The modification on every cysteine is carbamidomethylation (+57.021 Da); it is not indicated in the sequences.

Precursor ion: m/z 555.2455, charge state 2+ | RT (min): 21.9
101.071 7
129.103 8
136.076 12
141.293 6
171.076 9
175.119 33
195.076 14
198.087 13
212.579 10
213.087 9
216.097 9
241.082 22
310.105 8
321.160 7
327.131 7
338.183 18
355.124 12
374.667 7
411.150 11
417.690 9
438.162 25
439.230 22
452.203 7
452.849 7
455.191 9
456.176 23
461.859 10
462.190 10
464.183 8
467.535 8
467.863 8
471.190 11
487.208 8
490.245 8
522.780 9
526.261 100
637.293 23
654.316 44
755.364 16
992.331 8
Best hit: [Gln->pyro-Glu]-QENTQSTYR
Confidence: 0.99
PTMs: cyclisation to pyroglutamate on the N-terminus | Theoretical neutral mass: 1108.4785 Da | Precursor error: -1.9 ppm | Matched intensity: 68% | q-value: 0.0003 | Observed mass: 1108.476 Da | Order taken from the database: Q1-E2
Fragment annotation:
101.071 7 Q immonium
129.103 8 ?
136.076 12 Y immonium
141.293 6 ?
171.076 9 ?
175.119 33 y1
195.076 14 ?
198.087 13 internal-NT-H2O
212.579 10 ?
213.087 9 a2
216.097 9 internal-NT
241.082 22 b2
310.105 8 ?
321.160 7 y2-NH3
327.131 7 a3
338.183 18 y2
355.124 12 b3
374.667 7 ?
411.150 11 ?
417.690 9 ?
438.162 25 b4-H2O
439.230 22 y3
452.203 7 ?
452.849 7 ?
455.191 9 ?
456.176 23 b4
461.859 10 ?
462.190 10 ?
464.183 8 ?
467.535 8 ?
467.863 8 ?
471.190 11 ?
487.208 8 ?
490.245 8 ?
522.780 9 ?
526.261 100 y4
637.293 23 y5-NH3
654.316 44 y5
755.364 16 y6
992.331 8 ?

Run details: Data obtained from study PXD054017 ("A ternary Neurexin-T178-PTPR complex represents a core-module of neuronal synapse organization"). Species in the dataset: Mus musculus and Rattus norvegicus. Protein digestion was performed with trypsin.